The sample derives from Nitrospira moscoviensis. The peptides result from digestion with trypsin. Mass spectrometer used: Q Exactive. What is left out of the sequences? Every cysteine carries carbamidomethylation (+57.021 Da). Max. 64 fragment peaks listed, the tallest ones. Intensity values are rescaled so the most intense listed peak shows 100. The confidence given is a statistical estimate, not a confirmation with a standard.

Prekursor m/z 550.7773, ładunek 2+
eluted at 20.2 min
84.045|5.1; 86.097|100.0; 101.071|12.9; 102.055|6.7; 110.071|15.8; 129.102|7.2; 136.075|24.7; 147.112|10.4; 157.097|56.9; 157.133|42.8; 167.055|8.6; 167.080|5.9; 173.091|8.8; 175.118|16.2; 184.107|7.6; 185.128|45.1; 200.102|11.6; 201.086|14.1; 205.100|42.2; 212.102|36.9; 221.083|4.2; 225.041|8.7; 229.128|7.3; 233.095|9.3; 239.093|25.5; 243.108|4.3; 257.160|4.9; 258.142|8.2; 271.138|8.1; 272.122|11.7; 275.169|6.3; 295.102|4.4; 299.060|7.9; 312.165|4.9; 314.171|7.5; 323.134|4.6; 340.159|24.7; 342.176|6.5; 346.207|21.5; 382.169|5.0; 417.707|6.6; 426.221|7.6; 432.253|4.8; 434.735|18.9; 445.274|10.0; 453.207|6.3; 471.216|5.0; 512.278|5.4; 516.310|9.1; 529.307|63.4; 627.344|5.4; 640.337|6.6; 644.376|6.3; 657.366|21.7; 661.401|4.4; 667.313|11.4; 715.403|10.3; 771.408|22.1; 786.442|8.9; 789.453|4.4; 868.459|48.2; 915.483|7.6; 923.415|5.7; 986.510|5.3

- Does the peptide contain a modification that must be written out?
  No modification to report.

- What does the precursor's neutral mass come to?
  The value is 1099.540 Da, the product of (m/z − 1.00728) and 2.

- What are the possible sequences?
  1. TMPNQPSAVR 0.99

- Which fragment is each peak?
  529.307 [y5]; 868.459 [y8]; 205.100 [a2]; 340.159 [int. PNQ]; 771.408 [y7]; 657.366 [y6]; 434.735 [y8++]; 175.118 [y1]; 101.071 [imm(Q)]; 233.095 [b2]; 258.142 [int. SAV]; 426.221 [y8-NH3++]; 640.337 [y6-NH3]; 512.278 [y5-NH3]; 84.045 [imm(Q-NH3)]; 257.160 [y2-NH3]; 432.253 [y4]

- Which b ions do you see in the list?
  b2.